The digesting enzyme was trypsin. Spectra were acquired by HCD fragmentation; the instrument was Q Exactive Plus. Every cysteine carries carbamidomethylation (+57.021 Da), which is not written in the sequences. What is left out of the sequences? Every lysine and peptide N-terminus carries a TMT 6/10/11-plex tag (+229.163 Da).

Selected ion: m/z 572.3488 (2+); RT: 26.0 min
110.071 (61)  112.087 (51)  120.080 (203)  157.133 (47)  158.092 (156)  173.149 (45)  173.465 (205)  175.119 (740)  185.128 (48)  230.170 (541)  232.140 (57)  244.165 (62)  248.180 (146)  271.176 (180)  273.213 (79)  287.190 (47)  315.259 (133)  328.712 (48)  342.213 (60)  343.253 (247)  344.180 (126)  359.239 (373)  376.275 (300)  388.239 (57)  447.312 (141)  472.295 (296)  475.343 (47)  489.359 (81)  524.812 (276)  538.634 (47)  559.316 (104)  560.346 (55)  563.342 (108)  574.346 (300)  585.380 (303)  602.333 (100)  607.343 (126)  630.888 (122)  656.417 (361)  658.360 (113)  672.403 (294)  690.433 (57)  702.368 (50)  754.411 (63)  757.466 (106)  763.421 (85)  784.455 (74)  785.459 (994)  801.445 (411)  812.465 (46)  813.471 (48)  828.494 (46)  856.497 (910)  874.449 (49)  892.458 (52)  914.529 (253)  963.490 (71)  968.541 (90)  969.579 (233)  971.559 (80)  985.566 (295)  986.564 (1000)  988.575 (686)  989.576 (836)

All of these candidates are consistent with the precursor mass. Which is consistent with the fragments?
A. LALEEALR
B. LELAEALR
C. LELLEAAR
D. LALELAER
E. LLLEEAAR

The answer is B, LELAEALR. The b and y ion matches total 8 for A, 12 for B, 8 for C, 5 for D and 4 for E.

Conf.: 99%
Identified fragments: 112.087 = imm(R-17), 157.133 = internal-LA-28, 158.092 = y1-17, 175.119 = y1, 185.128 = internal-LA, 230.170 = intact tag, 271.176 = y2-17, 315.259 = a1, 342.213 = y3-17, 343.253 = b1, 359.239 = y3, 472.295 = b2, 559.316 = y5, 563.342 = p-18^2+, 585.380 = b3, 656.417 = b4, 672.403 = y6, 757.466 = a5, 785.459 = b5, 801.445 = y7, 856.497 = b6, 969.579 = b7